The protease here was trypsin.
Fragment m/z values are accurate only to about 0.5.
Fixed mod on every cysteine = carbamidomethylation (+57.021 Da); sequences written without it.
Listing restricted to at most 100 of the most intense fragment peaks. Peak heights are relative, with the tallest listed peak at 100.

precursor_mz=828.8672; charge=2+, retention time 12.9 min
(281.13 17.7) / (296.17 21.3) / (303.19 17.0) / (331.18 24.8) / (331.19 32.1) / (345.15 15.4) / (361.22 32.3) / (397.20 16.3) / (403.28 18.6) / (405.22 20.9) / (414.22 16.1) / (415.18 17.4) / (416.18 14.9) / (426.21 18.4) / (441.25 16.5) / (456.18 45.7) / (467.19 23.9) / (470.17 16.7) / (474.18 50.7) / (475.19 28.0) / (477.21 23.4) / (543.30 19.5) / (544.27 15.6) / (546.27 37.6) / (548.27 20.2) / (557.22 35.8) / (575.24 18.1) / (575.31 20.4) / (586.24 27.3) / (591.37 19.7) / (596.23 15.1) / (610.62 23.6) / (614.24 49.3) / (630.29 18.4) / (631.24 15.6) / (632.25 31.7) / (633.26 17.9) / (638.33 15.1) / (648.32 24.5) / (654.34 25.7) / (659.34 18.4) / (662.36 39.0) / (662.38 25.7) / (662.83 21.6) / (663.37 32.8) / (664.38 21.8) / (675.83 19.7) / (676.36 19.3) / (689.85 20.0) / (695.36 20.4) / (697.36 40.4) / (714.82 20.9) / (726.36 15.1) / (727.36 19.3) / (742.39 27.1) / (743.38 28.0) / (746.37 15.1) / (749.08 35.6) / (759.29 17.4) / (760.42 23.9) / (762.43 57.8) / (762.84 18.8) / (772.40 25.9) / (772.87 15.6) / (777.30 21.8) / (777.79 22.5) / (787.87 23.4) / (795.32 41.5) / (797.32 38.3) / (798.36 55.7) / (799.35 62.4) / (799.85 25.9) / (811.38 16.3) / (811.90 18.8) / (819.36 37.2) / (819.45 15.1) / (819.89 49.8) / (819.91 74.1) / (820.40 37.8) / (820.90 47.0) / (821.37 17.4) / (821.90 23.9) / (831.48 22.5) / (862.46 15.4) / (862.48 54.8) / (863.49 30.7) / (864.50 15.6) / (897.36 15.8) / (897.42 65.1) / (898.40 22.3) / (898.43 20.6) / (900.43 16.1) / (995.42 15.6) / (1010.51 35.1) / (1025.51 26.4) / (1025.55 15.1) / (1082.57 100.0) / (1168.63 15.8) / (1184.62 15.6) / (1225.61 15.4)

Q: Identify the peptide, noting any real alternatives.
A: GDDGETGYTVSEDALK
ID confidence: 0.99

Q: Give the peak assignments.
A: 331.19 y3; 662.36 y6; 862.48 y8; 1025.51 y9; 1082.57 y10; 345.15 b4; 474.18 b5; 632.25 b7; 795.32 b8; 995.42 b10; 456.18 b5-H2O; 557.22 b6-H2O; 614.24 b7-H2O; 777.30 b8-H2O; 575.24 b6 or y5; 819.91 prec-H2O^2; 863.49 y8 iso1

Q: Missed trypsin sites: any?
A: Missed cleavages: none.

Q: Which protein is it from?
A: ATP-dependent RNA helicase DBP10 (DBP10, Q12389), residues 743 to 758.

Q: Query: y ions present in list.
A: y3, y6, y8, y9 and y10.

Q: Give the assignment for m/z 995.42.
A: m/z 995.42 is labelled b10, which refers to the first 10 residues (GDDGETGYTV), charge 1+.